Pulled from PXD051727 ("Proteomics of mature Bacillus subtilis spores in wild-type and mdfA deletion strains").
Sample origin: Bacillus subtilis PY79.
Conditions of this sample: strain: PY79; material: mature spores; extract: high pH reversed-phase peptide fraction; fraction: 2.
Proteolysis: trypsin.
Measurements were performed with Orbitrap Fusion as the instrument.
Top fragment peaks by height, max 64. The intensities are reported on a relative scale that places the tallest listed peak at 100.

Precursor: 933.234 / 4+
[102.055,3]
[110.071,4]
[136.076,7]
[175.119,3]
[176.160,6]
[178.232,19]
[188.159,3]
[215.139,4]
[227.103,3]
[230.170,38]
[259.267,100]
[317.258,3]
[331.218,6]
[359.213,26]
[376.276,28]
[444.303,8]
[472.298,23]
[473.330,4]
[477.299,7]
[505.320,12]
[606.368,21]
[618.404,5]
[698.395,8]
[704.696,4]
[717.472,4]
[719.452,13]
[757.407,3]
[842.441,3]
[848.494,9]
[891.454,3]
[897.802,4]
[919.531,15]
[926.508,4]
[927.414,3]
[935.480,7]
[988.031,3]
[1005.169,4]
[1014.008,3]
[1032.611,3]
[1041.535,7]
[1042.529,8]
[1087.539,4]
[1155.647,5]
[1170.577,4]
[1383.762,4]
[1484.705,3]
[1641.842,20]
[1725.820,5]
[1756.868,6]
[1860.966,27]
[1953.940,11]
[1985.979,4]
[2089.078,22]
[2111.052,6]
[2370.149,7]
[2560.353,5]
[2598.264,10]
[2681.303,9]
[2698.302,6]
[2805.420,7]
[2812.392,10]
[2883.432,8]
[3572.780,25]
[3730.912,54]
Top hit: (tmt)-ELPELDDEFAK(tmt)DIDEEVETLAELTEK(tmt), carrying a sodium ion in place of a proton (+21.982 Da) at an undetermined site
How sure: fairly high, 90%
From protein: Trigger factor (tig, P80698) | Residues: 246-271 | Protein's organism: Bacillus subtilis
Identified fragments: 102.055 -> immonium E, 215.139 -> TL internal, 227.103 -> PE internal, 230.170 -> tag ion, 331.218 -> a1, 359.213 -> b1, 376.276 -> y1, 444.303 -> a2, 472.298 -> b2, 505.320 -> y2, 606.368 -> y3, 698.395 -> b4, 719.452 -> y4, 848.494 -> y5, 919.531 -> y6, 926.508 -> b6, 935.480 -> y14^2+, 1032.611 -> y7, 1041.535 -> b7, 1170.577 -> b8, 1383.762 -> y10, 1641.842 -> y12, 1756.868 -> y13, 1860.966 -> b12, 2089.078 -> b14, 2560.353 -> y18, 2698.302 -> b19